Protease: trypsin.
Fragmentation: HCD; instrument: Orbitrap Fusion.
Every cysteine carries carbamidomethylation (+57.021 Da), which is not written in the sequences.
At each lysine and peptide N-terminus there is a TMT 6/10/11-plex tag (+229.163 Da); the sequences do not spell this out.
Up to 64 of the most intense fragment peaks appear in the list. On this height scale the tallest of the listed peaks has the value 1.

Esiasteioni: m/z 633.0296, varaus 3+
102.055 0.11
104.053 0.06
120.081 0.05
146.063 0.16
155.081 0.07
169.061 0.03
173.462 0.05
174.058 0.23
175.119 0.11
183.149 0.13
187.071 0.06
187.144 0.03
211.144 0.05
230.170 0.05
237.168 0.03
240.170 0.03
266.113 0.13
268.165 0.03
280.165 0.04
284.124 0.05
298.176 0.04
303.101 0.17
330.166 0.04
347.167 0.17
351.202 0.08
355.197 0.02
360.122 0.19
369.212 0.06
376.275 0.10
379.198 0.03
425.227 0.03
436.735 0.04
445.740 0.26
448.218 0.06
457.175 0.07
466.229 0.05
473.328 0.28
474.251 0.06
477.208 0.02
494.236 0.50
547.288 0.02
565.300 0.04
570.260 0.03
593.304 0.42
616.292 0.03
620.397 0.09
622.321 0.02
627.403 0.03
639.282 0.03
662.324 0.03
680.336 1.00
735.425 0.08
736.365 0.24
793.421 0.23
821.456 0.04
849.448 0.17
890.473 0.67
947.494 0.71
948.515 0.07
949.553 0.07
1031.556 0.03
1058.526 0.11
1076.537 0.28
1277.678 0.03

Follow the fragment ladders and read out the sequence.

Precursor at m/z 633.0296 and 3+, hence neutral mass 1896.067 Da.

y ions, from the C-terminus, starting at water plus a proton (19.018):
y1 376.275: +357.257 = K(+229.16)
y2 473.328: +97.053 = P
y3 620.397: +147.069 = F
y4 735.425: +115.028 = D
y6 949.553: +214.128 = possibly L/I + T (order not shown)
Difference between MH+ and the last y ion: 947.52 = an unresolved gap

Reading from the N-terminal end, the b series starts at a proton (1.007):
b(n) 565.300: +564.293 = an unresolved gap
b(n) 622.321: +57.021 = G
b(n) 736.365: +114.044 = N
b(n) 849.448: +113.083 = L/I
b(n) 948.515: +99.067 = V
b(n) 1277.678: +329.163 = an unresolved gap
Going from the last b ion to the whole peptide (MH+ minus water): 601.39 = an unresolved gap

Partial sequence: {564.293}GNLV{214.128}DFPK. L = Leu or Ile.

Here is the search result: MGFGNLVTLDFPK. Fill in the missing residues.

[+229.1629]-MGF accounts for the 564.293 gap (calc. 564.293).
TL accounts for the 214.128 gap (calc. 214.132).
Its calculated mass is 1896.058 Da, and the precursor gives 1896.067.

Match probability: 99%
Fragment assignments:
m/z 104.053: imm M
m/z 120.081: imm F
m/z 230.170: cleaved tag
m/z 237.168: y2++
m/z 376.275: y1+
m/z 473.328: y2+
m/z 547.288: b3-H2O+
m/z 565.300: b3+
m/z 620.397: y3+
m/z 622.321: b4+
m/z 735.425: y4+
m/z 736.365: b5+
m/z 821.456: a6+
m/z 849.448: b6+
m/z 948.515: b7+
m/z 949.553: y6+
m/z 1031.556: b8-H2O+
m/z 1277.678: b10+